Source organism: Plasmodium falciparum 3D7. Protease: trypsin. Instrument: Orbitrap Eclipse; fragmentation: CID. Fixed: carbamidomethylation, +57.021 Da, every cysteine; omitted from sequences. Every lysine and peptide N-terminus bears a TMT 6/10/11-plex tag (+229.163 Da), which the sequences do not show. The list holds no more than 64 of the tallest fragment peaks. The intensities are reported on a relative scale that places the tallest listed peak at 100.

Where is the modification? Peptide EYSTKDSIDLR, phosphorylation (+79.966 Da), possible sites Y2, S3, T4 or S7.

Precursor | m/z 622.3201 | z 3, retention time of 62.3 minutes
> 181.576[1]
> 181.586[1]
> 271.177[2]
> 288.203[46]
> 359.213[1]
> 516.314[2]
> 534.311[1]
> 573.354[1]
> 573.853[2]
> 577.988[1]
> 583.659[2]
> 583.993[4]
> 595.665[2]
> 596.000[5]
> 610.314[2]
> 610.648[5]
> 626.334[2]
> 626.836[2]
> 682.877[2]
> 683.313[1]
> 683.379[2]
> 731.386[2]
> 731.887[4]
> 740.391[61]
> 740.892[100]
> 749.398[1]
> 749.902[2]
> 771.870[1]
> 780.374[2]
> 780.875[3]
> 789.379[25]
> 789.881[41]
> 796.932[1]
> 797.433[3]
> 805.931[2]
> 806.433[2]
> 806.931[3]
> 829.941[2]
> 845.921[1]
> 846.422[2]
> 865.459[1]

The location is S7: EYSTKDS(ph)IDLR. A modification at S7 accounts for b5^2 at 534.311 and y5 at 683.313, whereas one at T4 does not. Modification at S7 explains b5^2 at 534.311 and y5 at 683.313; modification at S3 does not. A fit to b5^2 at 534.311 and y5 at 683.313 is obtained with S7 and not with Y2.

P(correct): 98%
Peaks accounted for: {"y2": 288.20, "y4": 516.31, "y5": 683.31, "b1": 359.21, "b5^2": 534.31, "b9^2": 789.38, "b10^2": 845.92, "y2-17": 271.18, "b7-98^2": 626.33, "b8-98^2": 682.88, "b9-98^2": 740.39, "b9-18^2": 780.37, "b10-98^2": 796.93, "b7-98^2 M+1": 626.84, "b8-98^2 M+1": 683.38, "b9-98^2 M+1": 740.89, "b9^2 M+1": 789.88, "b10^2 M+1": 846.42}